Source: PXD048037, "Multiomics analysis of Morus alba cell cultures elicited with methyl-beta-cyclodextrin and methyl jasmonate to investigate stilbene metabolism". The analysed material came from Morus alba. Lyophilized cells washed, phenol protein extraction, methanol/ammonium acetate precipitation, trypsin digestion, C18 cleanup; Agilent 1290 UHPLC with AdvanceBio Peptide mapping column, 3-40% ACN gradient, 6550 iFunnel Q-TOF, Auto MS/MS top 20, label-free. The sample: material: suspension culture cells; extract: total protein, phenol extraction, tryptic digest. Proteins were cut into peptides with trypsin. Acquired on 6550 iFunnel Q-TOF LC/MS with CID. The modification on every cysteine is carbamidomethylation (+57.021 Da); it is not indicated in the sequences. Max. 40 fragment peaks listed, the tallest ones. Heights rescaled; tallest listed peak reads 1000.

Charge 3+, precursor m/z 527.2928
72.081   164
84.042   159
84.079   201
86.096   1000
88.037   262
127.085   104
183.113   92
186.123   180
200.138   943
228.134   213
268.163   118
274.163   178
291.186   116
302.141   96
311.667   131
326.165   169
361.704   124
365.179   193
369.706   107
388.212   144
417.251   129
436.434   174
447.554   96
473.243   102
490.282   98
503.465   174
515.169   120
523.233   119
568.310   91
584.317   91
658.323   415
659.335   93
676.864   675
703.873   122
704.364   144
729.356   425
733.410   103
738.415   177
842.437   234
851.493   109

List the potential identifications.
#1 NLGKPVELAGQYYK, probability 90%

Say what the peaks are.
72.081 imm. V, 86.096 imm. L/I, 186.123 internal GK, 200.138 a2, 228.134 b2, 365.179 y6++, 369.706 b7++, 417.251 b8-H2O++, 473.243 y3, 490.282 b10++, 584.317 y10++, 658.323 y5, 676.864 y12++, 729.356 y6, 733.410 y13++, 738.415 b7, 842.437 y7, 851.493 b8

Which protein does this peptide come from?
Imidazole glycerol phosphate synthase hisHF (L484_008077, W9R2X5, Morus notabilis), residues 426 to 439.

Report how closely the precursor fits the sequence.
By calculation the m/z is 527.2875, which means an error of +10.1 ppm.

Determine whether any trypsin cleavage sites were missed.
No.